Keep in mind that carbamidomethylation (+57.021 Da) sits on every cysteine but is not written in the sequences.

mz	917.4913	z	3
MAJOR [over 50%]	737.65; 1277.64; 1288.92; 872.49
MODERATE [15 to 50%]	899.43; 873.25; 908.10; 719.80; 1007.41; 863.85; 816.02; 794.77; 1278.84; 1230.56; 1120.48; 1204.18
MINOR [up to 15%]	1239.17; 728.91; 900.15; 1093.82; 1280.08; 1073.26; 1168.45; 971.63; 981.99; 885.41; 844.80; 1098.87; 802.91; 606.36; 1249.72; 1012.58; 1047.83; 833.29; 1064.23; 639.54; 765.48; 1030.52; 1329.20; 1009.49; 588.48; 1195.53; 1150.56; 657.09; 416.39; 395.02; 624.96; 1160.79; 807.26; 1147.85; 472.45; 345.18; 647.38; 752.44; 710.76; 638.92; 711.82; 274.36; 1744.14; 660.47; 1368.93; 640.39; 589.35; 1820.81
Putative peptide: TVTELILQHQNPQQLSSNLW[+3.9949]AAVR (probable)
Modified residues: oxidation to kynurenine on W20; Chemical formula: C120H196N36O38; Precursor mass error: +0.3 ppm; Intensity explained: 59%; Bond coverage: 13 of 23; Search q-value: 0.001; Protein match: Roquin-1 (RC3H1, Q5TC82)
Interpreted peaks: 345.18 is y3; 416.39 is y4; 606.36 is y5; 624.96 is y11^2+; 639.54 is b11^2+; 657.09 is b6; 737.65 is y13^2+; 794.77 is y14^2+; 816.02 is b14^2+; 833.29 is y7; 863.85 is b15-NH3^2+ or b15-H2O^2+; 872.49 is b15^2+; 981.99 is y17-H2O^2+; 1007.41 is y9; 1047.83 is y18^2+; 1064.23 is b19-H2O^2+; 1073.26 is b19^2+; 1120.48 is y10; 1160.79 is y20^2+; 1168.45 is b20^2+; 1239.17 is b22^2+; 1249.72 is a11; 1277.64 is b11; 1278.84 is b11 isotope; 1288.92 is b23^2+

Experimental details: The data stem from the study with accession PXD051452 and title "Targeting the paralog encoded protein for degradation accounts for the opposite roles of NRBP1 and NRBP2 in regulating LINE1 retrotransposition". The sample was obtained from Homo sapiens. Experimental condition: strain: MCF-7; material: cells; extract: immunoprecipitate, in-gel trypsin digest. Protease: trypsin. The fragment scans are low resolution (about ±0.5 m/z).